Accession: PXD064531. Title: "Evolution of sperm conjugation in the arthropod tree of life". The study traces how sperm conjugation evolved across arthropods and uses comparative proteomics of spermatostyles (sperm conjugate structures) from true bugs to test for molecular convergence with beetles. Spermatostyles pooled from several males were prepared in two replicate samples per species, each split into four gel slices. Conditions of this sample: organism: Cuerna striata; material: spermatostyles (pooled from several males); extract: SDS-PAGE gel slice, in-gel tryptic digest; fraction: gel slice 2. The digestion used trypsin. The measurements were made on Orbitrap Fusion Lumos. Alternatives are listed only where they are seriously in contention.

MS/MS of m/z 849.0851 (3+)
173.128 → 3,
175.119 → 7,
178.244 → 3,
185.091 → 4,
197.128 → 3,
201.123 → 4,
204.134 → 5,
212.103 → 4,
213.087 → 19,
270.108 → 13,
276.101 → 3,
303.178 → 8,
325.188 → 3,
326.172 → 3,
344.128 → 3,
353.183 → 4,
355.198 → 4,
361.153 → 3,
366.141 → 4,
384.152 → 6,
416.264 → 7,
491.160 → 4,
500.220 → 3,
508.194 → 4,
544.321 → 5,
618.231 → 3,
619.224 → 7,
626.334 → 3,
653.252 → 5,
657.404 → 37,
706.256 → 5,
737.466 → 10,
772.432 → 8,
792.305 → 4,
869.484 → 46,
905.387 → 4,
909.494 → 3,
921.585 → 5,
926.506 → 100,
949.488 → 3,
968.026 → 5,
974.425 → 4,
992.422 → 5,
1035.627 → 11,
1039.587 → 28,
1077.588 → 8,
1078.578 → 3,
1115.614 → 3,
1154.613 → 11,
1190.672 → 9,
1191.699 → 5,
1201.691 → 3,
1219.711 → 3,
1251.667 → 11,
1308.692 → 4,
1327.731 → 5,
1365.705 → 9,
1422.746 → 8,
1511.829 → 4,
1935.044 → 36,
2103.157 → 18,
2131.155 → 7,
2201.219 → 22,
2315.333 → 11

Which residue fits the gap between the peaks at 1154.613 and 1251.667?
Gap 97.054: proline (P), residue mass 97.053.

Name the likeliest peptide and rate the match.
- QTMM[Oxidation]QSSISLGGGPDLGPDLQLGAR (98%)

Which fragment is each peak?
175.119 y1
303.178 y3
416.264 y4
544.321 y5
657.404 y6
772.432 y7
869.484 y8
926.506 y9
1039.587 y10
1154.613 y11
1251.667 y12
626.334 y12++
1308.692 y13
1365.705 y14
1422.746 y15
361.153 b3
508.194 b4
212.103 b2-H2O
213.087 b2-NH3
344.128 b3-NH3
491.160 b4-NH3
618.231 b5-H2O
619.224 b5-NH3
706.256 b6-NH3
792.305 b7-H2O
905.387 b8-H2O
992.422 b9-H2O
173.128 SI-CO internal
201.123 SI internal
270.108 GPD internal
276.101 M[Oxidation]Q internal
326.172 PDL internal

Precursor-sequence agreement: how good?
The computed m/z is 849.0844; the error is therefore +0.9 ppm.